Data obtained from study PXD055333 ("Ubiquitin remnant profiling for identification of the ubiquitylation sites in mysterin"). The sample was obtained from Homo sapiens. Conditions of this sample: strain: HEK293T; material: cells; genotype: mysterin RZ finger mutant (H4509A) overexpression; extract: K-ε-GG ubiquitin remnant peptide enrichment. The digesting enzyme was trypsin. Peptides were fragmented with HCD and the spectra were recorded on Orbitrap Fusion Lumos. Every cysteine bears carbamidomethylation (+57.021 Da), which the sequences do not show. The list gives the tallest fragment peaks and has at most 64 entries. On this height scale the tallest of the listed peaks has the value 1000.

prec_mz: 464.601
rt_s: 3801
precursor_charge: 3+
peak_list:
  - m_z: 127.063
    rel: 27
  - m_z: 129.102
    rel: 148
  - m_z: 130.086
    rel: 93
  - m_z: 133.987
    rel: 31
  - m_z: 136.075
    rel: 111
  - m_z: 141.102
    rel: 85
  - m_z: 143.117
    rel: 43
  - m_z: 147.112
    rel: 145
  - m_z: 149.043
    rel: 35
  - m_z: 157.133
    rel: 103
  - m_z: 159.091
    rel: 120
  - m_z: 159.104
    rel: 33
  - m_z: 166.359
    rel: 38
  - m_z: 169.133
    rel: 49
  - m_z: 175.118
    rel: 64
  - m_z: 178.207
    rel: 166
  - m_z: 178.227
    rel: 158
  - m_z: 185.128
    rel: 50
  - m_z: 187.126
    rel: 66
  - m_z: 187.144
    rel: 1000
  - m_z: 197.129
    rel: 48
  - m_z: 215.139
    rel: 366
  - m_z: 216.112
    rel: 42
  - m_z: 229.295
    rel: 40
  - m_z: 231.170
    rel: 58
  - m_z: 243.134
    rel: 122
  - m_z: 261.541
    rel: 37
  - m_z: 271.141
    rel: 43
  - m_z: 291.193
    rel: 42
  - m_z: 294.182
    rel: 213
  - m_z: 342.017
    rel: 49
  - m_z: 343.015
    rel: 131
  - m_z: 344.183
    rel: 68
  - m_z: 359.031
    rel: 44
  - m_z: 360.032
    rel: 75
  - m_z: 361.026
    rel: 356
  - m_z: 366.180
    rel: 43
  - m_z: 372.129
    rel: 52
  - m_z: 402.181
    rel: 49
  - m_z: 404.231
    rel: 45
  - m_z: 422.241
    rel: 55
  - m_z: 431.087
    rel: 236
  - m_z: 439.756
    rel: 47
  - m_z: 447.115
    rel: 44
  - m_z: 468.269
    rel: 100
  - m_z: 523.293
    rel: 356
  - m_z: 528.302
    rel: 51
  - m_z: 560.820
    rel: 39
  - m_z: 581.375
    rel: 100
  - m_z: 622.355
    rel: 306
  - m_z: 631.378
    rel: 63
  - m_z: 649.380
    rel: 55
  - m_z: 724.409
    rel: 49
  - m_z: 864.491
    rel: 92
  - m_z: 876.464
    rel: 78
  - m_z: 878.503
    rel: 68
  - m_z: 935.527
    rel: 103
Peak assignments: 129.102 y(1)-H2O; 130.086 y(1)-NH3; 147.112 y(1); 157.133 int. LA-CO; 185.128 int. LA; 187.144 a(2); 197.129 b(2)-H2O; 215.139 b(2); 243.134 int. LE; 294.182 y(2); 344.183 b(3); 404.231 y(3)-H2O; 422.241 y(3); 468.269 y(7) 2+; 523.293 y(4); 528.302 b(5); 622.355 y(5); 864.491 y(6); 935.527 y(7)
Call: TLELAK[+114.0429]VTQFK
Match confidence: 99%
Theoretical neutral mass: 1390.7820 Da
Matched intensity: 55%
Backbone bonds with an ion: 9 of 10
Measured neutral mass: 1390.781 Da